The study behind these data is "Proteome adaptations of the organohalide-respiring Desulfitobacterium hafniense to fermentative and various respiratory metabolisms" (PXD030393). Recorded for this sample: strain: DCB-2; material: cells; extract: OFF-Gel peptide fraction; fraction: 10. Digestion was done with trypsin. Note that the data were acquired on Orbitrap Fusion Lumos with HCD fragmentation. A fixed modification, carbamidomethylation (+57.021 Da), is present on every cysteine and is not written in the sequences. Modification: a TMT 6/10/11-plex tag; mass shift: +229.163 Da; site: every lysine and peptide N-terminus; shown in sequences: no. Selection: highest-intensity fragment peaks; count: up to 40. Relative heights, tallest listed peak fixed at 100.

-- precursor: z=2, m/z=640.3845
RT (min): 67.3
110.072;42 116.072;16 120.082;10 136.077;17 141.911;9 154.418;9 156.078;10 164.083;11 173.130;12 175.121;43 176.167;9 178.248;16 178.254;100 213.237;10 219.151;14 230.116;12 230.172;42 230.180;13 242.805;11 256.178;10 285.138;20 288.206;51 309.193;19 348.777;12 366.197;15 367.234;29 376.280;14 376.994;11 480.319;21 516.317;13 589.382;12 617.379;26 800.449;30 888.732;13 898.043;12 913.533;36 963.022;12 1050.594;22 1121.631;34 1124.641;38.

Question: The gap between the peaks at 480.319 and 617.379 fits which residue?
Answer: With a residue mass of 137.059, histidine (H) matches the gap of 137.060.

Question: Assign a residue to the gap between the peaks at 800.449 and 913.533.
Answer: The observed gap, 113.084, agrees with the residue mass of leucine or isoleucine (L/I), 113.084.

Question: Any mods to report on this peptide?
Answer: Negative.

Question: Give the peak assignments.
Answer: y1 +R at 175.121, y2 +I at 288.206, y4 +VE at 516.317, y6 +HF at 800.449, y7 +I at 913.533, b1 +H at 367.234, b2 +I at 480.319, b3 +H at 617.379, a3 at 589.382, immonium H at 110.072, immonium F at 120.082, whole tag at 230.172

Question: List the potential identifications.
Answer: HIHFVEIR
How sure: almost certain

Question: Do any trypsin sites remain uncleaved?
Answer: There are none.